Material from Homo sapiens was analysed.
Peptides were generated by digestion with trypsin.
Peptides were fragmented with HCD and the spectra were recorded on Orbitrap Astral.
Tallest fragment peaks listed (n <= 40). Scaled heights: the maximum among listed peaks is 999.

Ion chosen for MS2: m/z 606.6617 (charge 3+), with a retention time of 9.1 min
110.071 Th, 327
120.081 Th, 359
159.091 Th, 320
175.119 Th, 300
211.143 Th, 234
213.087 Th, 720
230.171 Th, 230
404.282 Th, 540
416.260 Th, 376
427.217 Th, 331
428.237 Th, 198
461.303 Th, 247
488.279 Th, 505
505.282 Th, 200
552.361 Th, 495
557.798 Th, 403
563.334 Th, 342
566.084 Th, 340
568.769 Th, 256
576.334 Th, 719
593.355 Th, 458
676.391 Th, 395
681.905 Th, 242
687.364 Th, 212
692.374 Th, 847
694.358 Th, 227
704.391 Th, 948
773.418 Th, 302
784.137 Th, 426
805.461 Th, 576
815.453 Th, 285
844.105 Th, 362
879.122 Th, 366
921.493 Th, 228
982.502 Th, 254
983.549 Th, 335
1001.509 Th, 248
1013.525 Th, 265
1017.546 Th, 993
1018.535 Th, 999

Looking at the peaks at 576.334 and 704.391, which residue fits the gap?
The spacing of 128.057 matches glutamine (Q), whose residue mass is 128.059.

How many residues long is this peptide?
A total of 13 residues.

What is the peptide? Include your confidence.
(+304.21)-VGDQPPDIEFQIR
Match probability: 99%

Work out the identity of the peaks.
175.119 (y1), 416.260 (y3), 563.334 (y4), 692.374 (y5), 805.461 (y6), 1017.546 (y8), 557.798 (y9^2), 404.282 (b1), 461.303 (b2), 576.334 (b3), 704.391 (b4), 1013.525 (b7), 687.364 (b4-NH3), 213.087 (int PD), 120.081 (immonium F)

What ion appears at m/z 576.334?
m/z 576.334 is b3: the first 3 residues (VGD), charge 1+.

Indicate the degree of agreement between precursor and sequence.
The theoretical m/z is 606.6621, which gives an error of -0.6 ppm.

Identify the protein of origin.
Dynamin-1 (DNM1, Q05193), residues 145 to 157.